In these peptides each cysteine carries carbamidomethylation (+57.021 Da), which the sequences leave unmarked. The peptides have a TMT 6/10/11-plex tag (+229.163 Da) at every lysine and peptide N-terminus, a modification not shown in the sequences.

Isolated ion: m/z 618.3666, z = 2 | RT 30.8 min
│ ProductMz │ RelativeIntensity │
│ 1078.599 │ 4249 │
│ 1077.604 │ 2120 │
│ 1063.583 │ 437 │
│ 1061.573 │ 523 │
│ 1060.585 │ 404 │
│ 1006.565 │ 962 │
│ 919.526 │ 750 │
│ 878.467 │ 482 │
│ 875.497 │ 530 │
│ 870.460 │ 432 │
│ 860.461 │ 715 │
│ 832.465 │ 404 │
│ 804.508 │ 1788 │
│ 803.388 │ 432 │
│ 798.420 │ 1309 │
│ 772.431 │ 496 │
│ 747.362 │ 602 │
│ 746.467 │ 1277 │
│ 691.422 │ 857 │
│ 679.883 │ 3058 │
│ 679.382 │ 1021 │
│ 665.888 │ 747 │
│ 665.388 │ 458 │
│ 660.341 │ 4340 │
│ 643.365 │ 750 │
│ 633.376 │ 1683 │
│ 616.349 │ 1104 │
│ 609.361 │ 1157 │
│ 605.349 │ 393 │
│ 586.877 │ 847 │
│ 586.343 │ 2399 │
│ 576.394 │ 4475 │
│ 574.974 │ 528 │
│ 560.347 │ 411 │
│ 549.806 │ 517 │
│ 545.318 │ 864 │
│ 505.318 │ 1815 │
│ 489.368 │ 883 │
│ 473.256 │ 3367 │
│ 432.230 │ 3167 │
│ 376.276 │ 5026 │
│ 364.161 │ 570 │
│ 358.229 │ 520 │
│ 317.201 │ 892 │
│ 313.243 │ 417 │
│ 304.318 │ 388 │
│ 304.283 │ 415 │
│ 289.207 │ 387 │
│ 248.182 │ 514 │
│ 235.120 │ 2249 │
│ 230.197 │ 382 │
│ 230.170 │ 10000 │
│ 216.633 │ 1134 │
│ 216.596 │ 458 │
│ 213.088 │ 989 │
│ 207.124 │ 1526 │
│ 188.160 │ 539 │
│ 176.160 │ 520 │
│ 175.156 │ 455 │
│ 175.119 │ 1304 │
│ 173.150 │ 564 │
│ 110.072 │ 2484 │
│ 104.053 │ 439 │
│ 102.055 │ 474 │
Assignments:
y1: 376.276
y2: 489.368
y3: 576.394
y4: 691.422
y5: 804.508
y6: 919.526
b1: 317.201
b2: 432.230
b3: 545.318
b4: 660.341
b5: 747.362
b6: 860.461
a1: 289.207
a6: 832.465
precursor-H2O 2+: 609.361
tag ion: 230.170
Best match: SDLDSLK [very high]
Mods: only the fixed ones
Calculated monoisotopic mass: 1234.7175 Da
Mass error: +1.0 ppm
Bonds covered: 6 of 6
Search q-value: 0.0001
Protein: Triokinase/FMN cyclase (Tkfc, Q4KLZ6)
Protein's organism: Rattus norvegicus
Observed mass: 1234.719 Da
Another precursor seems to contribute: QDLPDAMKPHEIQEK (4+), giving b2 473.256, y2 505.318, b3 586.343, y3 633.376, y4 746.467, b5 798.420

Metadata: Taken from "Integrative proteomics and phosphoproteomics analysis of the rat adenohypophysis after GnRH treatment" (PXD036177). The sample was taken from Rattus norvegicus. Sample conditions: material: adenohypophysis; multiplexed conditions: negative control and GnRH (gonadorelin) treated. enzyme=trypsin. Fragmentation was carried out by HCD, with Q Exactive HF as the instrument.